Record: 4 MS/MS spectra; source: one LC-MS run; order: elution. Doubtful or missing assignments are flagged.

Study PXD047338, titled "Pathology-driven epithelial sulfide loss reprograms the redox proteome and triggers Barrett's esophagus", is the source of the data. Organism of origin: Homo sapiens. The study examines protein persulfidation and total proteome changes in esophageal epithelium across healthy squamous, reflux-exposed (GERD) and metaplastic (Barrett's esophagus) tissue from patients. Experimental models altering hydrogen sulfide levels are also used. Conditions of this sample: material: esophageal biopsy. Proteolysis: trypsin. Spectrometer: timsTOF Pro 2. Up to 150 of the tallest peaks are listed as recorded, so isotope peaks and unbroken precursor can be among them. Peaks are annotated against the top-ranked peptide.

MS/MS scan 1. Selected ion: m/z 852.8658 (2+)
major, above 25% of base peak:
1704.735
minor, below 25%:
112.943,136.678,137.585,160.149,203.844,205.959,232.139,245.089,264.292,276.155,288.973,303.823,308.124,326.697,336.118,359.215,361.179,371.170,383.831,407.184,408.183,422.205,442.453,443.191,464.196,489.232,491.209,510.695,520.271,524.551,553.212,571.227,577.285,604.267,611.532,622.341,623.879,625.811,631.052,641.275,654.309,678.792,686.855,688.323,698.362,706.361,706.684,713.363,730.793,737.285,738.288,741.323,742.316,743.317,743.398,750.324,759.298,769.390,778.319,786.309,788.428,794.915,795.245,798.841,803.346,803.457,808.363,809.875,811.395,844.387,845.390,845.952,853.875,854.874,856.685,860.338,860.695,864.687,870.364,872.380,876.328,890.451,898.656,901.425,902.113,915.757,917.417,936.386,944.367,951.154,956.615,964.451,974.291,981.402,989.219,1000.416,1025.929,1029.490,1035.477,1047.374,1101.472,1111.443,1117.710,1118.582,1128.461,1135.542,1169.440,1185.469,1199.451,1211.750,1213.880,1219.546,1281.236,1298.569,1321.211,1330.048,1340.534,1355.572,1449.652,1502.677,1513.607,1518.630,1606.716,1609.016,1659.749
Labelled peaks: none made
ID: no confident match

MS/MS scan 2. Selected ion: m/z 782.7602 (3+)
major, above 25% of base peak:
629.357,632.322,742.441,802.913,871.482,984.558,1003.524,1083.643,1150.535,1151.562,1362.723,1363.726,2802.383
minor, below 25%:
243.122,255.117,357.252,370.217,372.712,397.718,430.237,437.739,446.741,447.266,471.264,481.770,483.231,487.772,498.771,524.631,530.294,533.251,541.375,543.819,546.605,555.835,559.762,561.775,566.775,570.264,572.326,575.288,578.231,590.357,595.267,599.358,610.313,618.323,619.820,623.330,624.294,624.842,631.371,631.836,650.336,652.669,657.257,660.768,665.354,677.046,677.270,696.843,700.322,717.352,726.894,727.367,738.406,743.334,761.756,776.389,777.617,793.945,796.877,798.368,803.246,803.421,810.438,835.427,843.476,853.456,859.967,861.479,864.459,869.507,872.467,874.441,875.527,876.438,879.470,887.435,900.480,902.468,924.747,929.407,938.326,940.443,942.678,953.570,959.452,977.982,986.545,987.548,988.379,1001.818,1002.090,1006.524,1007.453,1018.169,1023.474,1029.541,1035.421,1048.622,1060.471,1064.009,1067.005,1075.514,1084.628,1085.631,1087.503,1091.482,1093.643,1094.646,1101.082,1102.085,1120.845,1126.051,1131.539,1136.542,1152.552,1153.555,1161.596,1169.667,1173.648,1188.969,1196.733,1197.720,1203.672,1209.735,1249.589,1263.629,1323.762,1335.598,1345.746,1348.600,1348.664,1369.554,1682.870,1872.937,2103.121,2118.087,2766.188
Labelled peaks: 357.252 y3; 572.326 y5; 629.357 y6; 742.441 y7; 871.482 y8; 984.558 y9; 1083.643 y10; 1196.733 y11; 1003.524 b9; 1150.535 b10; 1263.629 b11; 632.322 b11(2+); 1362.723 b12; 738.406 b13(2+); 802.913 b14(2+); 853.456 y8-H2O; 590.357 y11-NH3(2+); 1101.082 y20-NH3(2+); 566.775 b10-H2O(2+); 623.330 b11-H2O(2+); 879.470 b16-NH3(2+); 803.421 b14(2+) iso1; 1363.726 b12 iso1
ID: KVTFN[Deamidated]GLNQM[Oxidation]IVIELGTNPLK
Est. probability: 65%
Also possible: KVTFNGLN[Deamidated]QM[Oxidation]IVIELGTNPLK (15%); KVTFNGLNQ[Deamidated]M[Oxidation]IVIELGTNPLK (5%)
Too few site-determining ions to place the modification firmly.

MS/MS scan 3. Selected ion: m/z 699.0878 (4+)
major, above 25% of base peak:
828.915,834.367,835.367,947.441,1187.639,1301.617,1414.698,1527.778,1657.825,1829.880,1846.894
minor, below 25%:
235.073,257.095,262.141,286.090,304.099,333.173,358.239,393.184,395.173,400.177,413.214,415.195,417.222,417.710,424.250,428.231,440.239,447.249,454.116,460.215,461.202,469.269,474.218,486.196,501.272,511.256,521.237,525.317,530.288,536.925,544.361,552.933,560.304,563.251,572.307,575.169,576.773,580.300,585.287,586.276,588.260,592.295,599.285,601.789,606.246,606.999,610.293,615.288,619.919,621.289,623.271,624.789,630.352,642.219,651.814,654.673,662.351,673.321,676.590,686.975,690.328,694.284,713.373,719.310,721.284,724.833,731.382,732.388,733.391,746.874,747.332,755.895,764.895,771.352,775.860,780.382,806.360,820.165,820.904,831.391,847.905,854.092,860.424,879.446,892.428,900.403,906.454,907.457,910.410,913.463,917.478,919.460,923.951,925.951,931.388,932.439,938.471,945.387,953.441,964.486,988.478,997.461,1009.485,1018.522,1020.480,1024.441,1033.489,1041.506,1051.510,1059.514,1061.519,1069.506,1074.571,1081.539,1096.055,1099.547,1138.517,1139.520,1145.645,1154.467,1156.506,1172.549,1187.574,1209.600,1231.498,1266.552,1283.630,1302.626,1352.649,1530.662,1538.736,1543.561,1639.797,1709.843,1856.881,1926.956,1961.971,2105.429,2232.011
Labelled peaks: 262.141 y2; 447.249 y4; 731.382 y6; 860.424 y7; 988.478 y8; 1059.514 y9; 1187.574 y10; 1301.617 y11; 1414.698 y12; 1527.778 y13; 828.915 y14(2+); 1846.894 y15; 923.951 y15(2+); 235.073 b2; 606.246 b6; 721.284 b7; 834.367 b8; 947.441 b9; 474.218 b9(2+); 1266.552 b11; 690.328 b12(2+); 746.874 b13(2+); 713.373 y6-H2O; 1041.506 y9-H2O; 585.287 y10-H2O(2+); 1283.630 y11-H2O; 755.895 y13-NH3(2+); 1639.797 y14-NH3; 1829.880 y15-NH3; 413.214 b5-CH4SO; 624.789 b11-H2O(2+); 732.388 y6 iso1; 733.391 y6 iso2; 835.367 b8 iso1; 1302.626 y11 iso1
ID: SM[Oxidation]GGKEDLIW[Trp->Kynurenin]ELLNQAQEHFGKDK
Est. probability: 40%
Also possible: something unlisted (60%)

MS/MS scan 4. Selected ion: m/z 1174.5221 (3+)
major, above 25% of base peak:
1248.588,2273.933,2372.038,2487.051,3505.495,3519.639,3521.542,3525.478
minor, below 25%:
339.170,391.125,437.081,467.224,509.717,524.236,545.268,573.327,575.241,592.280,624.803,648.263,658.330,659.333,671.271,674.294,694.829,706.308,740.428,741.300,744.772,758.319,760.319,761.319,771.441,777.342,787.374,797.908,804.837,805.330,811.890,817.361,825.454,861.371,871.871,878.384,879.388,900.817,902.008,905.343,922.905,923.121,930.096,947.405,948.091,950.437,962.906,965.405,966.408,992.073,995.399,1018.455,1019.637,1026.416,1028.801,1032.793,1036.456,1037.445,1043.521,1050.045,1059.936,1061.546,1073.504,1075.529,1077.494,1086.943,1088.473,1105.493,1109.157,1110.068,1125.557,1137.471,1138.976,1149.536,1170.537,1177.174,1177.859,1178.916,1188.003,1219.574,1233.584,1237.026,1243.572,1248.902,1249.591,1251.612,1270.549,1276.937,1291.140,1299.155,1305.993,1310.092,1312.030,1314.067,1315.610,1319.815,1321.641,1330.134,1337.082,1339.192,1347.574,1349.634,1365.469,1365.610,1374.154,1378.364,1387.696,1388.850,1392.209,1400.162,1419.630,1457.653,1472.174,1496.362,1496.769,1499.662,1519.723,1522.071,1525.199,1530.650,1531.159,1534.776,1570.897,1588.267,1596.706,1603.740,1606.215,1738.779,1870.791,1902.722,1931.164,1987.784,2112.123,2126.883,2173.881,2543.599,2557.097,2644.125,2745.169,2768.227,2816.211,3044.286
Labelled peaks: 467.224 y3; 524.236 y4; 905.343 y7; 509.717 y8(2+); 1347.574 y11; 674.294 y11(2+); 804.837 y13(2+); 1987.784 y16; 1086.943 y18(2+); 2273.933 y19; 1137.471 y19(2+); 1243.572 y21(2+); 2557.097 y22; 2644.125 y23; 2745.169 y24; 2816.211 y25; 1530.650 y27(2+); 706.308 b6; 777.342 b7; 878.384 b8; 965.405 b9; 1036.456 b10; 1149.536 b11; 1248.588 b12; 1349.634 b13; 1270.549 y22-NH3(2+); 1314.067 y23-NH3(2+); 1457.653 y26-NH3(2+); 760.319 b7-NH3; 861.371 b8-NH3; 947.405 b9-H2O; 1018.455 b10-H2O; 1603.740 b16-H2O; 2487.051 b23-NH3; 391.125 int. ENM[Oxidation]; 966.408 b9 iso1; 1249.591 b12 iso1; 1531.159 y27(2+) iso1
ID: SNLFEDATSALVTGQSYENM[Oxidation]VTEIM[Dioxidation]SMGYER
Est. probability: 50%
Also possible: SNLFEDATSALVTGQSYENM[Oxidation]VTEIMSM[Dioxidation]GYER (25%); SNLFEDATSALVTGQSYENMVTEIM[Dioxidation]SM[Oxidation]GYER (10%)
Too few site-determining ions to place the modification firmly.